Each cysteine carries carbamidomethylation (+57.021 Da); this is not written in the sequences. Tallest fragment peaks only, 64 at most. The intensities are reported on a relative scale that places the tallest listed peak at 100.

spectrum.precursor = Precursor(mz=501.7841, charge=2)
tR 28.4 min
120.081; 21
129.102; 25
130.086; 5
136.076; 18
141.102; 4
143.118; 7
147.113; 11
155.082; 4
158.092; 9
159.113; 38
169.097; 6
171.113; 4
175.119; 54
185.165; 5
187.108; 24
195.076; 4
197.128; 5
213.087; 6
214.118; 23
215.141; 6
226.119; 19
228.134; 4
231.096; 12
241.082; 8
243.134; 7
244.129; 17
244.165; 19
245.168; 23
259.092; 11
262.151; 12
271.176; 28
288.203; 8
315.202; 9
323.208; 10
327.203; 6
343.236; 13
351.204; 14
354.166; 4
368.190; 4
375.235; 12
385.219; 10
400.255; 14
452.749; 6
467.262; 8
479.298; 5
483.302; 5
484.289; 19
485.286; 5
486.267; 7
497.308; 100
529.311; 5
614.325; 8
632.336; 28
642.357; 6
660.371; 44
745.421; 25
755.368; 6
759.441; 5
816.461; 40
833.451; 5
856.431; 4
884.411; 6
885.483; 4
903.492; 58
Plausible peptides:
1. VSGVYPGPVK - 99%
Molecular formula: C47H75N11O13; Calculated mass: 1001.5546 Da; Error: -0.9 ppm; Matched intensity: 49%; Backbone bonds with an ion: 8 of 9; Residues whose order the peaks leave open: P8-V9
Assigned peaks: 497.308 is y(5)+, 903.492 is y(9)+, 660.371 is y(6)+, 816.461 is y(8)+, 159.113 is a(2)+, 129.102 is y(1)-H2O+, 187.108 is b(2)+, 226.119 is b(3)-H2O+, 136.076 is imm(Y), 244.129 is b(3)+, 400.255 is y(4)+, 351.204 is int(PGPV), 343.236 is y(3)+, 147.113 is y(1)+, 169.097 is b(2)-H2O+, 197.128 is int(PV), 759.441 is y(7)+, 130.086 is y(1)-NH3+, 885.483 is y(9)-H2O+, 155.082 is int(PG)

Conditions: Conditions of this sample: organism: Metallosphaera javensis; material: whole cells; treatment: none (host monoculture). The proteins underwent trypsin digestion. Peptides were fragmented with HCD and the spectra were recorded on Orbitrap Exploris 480.